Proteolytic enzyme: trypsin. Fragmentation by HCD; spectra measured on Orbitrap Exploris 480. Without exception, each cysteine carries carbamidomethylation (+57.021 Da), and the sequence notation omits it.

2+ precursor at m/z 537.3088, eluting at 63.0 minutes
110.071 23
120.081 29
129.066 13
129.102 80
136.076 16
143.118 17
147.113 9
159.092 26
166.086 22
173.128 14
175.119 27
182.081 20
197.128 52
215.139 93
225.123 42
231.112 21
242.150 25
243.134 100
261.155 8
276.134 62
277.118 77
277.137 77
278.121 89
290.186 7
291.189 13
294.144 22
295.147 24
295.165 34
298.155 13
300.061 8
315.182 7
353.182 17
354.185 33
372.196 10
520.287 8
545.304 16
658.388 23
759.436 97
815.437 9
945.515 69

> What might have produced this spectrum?
KWTLLQER
Conf.: 99%

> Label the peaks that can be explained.
m/z 175.119: y1
m/z 545.304: y4
m/z 658.388: y5
m/z 759.436: y6
m/z 945.515: y7
m/z 315.182: b2
m/z 298.155: b2-NH3
m/z 159.092: imm(W)

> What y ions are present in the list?
y1, y4, y5, y6 and y7.

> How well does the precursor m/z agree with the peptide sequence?
The theoretical value, m/z 537.3087, yields a relative error of +0.1 ppm.

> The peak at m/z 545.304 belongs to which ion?
The annotation at m/z 545.304 is y4, which stands for the last 4 residues (LQER), charge 1+.